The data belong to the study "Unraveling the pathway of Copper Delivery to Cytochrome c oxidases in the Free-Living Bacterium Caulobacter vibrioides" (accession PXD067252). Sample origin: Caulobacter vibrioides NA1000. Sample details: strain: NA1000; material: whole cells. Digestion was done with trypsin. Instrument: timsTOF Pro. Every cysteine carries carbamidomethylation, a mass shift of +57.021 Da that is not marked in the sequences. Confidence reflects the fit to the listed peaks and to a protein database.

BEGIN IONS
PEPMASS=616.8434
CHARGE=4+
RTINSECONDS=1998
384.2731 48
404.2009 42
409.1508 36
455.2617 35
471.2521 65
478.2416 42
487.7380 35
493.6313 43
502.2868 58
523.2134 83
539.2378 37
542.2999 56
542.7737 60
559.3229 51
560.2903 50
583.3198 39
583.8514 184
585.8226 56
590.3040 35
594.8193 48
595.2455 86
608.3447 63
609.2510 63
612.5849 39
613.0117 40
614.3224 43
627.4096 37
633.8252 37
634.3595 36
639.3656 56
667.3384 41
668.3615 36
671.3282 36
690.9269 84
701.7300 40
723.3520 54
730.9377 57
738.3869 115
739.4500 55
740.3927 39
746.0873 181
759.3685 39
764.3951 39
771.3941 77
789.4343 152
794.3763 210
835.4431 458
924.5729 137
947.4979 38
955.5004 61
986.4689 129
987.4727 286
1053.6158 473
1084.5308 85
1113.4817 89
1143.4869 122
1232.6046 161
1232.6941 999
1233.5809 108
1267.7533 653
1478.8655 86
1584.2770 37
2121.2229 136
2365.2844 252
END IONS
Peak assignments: 471.25 b12+++ | 542.77 b9++ | 583.85 y10++ | 590.30 b10-H2O++ | 612.58 prec-NH3++++ | 613.01 y16+++ | 690.93 y12++ | 730.94 y13-NH3++ | 739.45 y13++ | 746.09 y19+++ | 924.57 y8 | 987.47 b8 | 1053.62 y9 | 1084.53 b9 | 1267.75 y11 | 2121.22 y18 | 2365.28 y20
Best hit: VEDKRTEEPITLEAARPQIIR (secure, 99%)
Mass error: -0.0 ppm; Protein match: Parvulin-like PPIase (CCNA_03163, A0A0H3CAX1); Measured neutral mass: 2463.344 Da; Residues whose order the peaks leave open: K4-R5, T6-E8, A14-R21